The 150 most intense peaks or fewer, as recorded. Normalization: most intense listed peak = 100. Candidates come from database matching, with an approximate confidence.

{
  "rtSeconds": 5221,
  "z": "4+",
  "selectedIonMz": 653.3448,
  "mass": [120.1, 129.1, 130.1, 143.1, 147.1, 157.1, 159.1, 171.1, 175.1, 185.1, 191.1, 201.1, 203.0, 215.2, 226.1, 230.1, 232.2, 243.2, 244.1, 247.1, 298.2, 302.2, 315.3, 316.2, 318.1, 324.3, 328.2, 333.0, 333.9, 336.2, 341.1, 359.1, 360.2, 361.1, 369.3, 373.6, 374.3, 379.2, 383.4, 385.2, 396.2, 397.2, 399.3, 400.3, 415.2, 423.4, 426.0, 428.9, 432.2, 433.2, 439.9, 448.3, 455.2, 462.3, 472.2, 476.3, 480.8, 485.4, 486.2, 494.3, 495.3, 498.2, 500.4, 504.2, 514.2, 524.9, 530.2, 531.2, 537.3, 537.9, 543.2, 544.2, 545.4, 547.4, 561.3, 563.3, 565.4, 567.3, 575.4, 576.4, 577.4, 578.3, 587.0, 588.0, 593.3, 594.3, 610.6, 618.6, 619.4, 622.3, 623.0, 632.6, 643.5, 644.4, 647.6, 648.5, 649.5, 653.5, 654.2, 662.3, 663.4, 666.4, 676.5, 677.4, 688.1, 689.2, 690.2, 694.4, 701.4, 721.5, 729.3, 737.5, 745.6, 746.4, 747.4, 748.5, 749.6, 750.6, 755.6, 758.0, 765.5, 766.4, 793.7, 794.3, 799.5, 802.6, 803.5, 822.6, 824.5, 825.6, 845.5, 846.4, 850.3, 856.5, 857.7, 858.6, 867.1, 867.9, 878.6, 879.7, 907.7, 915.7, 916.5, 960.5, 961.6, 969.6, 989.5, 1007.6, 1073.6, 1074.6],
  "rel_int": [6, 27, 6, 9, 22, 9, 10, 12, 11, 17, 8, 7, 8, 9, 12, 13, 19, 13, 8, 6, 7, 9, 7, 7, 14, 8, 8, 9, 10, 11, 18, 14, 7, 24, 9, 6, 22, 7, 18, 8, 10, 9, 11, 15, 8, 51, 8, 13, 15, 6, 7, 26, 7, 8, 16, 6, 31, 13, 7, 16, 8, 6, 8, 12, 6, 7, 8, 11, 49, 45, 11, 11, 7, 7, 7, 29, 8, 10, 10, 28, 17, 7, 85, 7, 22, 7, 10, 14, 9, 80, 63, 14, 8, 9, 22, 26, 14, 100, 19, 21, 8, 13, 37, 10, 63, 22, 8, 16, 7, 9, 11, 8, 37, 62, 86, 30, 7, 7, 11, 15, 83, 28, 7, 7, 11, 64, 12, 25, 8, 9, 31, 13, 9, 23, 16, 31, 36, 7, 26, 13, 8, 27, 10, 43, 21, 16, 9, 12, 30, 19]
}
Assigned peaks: 175.1: y(1) | 232.2: y(2) | 448.3: y(4) | 576.4: y(5) | 746.4: y(7) | 845.5: y(8) | 423.4: y(8)(2+) | 960.5: y(9) | 480.8: y(9)(2+) | 1073.6: y(10) | 587.0: y(11)(2+) | 622.3: y(12)(2+) | 688.1: y(13)(2+) | 745.6: y(14)(2+) | 802.6: y(15)(2+) | 867.1: y(16)(2+) | 336.2: b(3) | 494.3: b(5) | 593.3: b(6) | 694.4: b(7) | 765.5: b(8) | 383.4: b(8)(2+) | 878.6: b(9) | 439.9: b(9)(2+) | 1007.6: b(10) | 157.1: y(1)-H2O | 215.2: y(2)-NH3 | 476.3: b(5)-H2O | 575.4: b(6)-H2O | 676.5: b(7)-H2O | 747.4: b(8)-H2O | 989.5: b(10)-H2O | 594.3: b(6) isotope | 677.4: b(7)-H2O isotope | 748.5: b(8)-H2O isotope | 766.4: b(8) isotope | 846.4: y(8) isotope | 879.7: b(9) isotope | 1074.6: y(10) isotope
Putative peptide: VVHGTVTAIENDMAVIDVGLKSEGR
Match probability: 99%
Modified residues: none
Molecular formula: C111H188N32O38S
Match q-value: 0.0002
Measured neutral mass: 2609.350 Da
Order not shown by the fragments: V1-H3, G4-T5, G19-L20, S22-E23

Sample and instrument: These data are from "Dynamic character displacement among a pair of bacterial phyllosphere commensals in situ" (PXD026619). Organisms in this study: Rhizobium sp. Leaf68 and Sphingomonas sp. Leaf257. Proteolysis was carried out with trypsin. Fragmentation: HCD; instrument: Orbitrap Fusion. Low-resolution MS/MS; allow 0.5 m/z on fragment masses.